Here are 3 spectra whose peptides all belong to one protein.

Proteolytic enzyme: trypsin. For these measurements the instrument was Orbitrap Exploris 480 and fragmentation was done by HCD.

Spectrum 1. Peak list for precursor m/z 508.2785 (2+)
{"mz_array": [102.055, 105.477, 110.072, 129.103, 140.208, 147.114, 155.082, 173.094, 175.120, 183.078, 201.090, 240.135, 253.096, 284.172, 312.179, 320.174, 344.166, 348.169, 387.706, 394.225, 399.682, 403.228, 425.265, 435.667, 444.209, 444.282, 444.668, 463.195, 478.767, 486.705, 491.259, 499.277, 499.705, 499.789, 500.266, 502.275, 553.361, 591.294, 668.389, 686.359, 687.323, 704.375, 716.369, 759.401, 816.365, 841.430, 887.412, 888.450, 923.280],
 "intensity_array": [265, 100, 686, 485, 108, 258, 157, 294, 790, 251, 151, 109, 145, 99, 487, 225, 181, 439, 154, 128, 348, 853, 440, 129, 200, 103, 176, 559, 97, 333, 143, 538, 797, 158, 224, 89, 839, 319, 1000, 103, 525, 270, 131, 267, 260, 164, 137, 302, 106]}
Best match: (pyro)-QVHDKLHR, probability 0.99
Ions assigned: [(175.12, "y1 +R"), (312.18, "y2 +H"), (425.27, "y3 +L"), (553.36, "y4 +K"), (668.39, "y5 +D"), (403.23, "y6++ +H"), (348.17, "b3 +(pyro)-QVH"), (463.20, "b4 +D"), (591.29, "b5 +K"), (704.38, "b6 +L"), (841.43, "b7 +H"), (394.23, "y6-H2O++"), (686.36, "b6-H2O"), (320.17, "a3"), (499.28, "p-H2O++"), (253.10, "internal HD"), (110.07, "imm H")]

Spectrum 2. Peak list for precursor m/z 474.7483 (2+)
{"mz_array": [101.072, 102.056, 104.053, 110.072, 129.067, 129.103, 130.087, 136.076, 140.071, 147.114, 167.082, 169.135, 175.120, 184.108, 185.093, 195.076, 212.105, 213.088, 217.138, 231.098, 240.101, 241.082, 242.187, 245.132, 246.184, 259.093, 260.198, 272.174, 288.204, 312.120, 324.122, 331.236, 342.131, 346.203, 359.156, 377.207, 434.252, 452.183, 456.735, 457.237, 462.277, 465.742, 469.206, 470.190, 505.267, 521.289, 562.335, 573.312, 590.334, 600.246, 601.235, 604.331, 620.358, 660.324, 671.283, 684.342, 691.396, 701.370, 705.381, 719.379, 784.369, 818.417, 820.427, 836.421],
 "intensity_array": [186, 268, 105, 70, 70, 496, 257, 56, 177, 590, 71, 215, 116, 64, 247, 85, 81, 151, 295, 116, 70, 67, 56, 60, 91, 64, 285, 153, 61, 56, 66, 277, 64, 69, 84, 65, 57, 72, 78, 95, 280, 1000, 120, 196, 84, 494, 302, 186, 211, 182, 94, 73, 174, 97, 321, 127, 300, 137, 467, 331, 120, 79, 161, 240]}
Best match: QTEQMALK, probability 0.99
Ions assigned: [(147.11, "y1 +K"), (260.20, "y2 +L"), (331.24, "y3 +A"), (462.28, "y4 +M"), (590.33, "y5 +Q"), (719.38, "y6 +E"), (820.43, "y7 +T"), (359.16, "b3 +QTE"), (129.10, "y1-H2O"), (130.09, "y1-NH3"), (242.19, "y2-H2O"), (573.31, "y5-NH3"), (701.37, "y6-H2O"), (212.11, "b2-H2O"), (213.09, "b2-NH3"), (342.13, "b3-NH3"), (469.21, "b4-H2O"), (470.19, "b4-NH3"), (600.25, "b5-H2O"), (601.24, "b5-NH3"), (671.28, "b6-H2O"), (784.37, "b7-H2O"), (101.07, "a1"), (465.74, "p-H2O++"), (231.10, "internal TE"), (102.06, "imm E"), (104.05, "imm M")]
Likely co-fragmented peptide: IMTVQTEK, charge 2, m/z 475.26; its peaks: b2 245.13, y3 377.21, y4 505.27, y5 604.33, y6 705.38, y7 836.42

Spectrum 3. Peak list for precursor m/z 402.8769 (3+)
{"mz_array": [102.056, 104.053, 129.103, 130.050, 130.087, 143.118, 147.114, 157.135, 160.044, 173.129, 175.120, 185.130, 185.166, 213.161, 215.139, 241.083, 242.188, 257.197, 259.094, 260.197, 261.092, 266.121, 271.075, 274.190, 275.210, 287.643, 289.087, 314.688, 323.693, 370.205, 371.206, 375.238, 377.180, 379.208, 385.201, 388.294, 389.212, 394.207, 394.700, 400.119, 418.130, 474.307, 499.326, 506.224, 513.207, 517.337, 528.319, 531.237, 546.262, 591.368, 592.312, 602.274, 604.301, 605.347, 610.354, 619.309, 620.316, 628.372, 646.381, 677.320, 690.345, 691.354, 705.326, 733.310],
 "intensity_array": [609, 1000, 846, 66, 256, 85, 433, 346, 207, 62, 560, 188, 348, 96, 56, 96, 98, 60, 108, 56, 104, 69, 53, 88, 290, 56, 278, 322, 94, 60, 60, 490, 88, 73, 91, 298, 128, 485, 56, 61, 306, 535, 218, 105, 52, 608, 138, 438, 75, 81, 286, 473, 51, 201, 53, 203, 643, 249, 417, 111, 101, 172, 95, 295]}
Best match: MRQDAMVTVR, probability 0.99
Ions assigned: [(175.12, "y1 +R"), (274.19, "y2 +V"), (375.24, "y3 +T"), (474.31, "y4 +V"), (605.35, "y5 +M"), (531.24, "b4"), (266.12, "b4++"), (602.27, "b5 +A"), (733.31, "b6 +M"), (104.05, "imm M")]

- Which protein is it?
  Methyl-accepting chemotaxis protein (C3Y92_09005, A0A4P6HKB3, Solidesulfovibrio carbinolicus).

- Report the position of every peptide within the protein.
  QVHDKLHR (213-220), MRQDAMVTVR (274-283), QTEQMALK (451-458).

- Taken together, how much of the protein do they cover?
  Sequence coverage: 26/681 residues, 4%.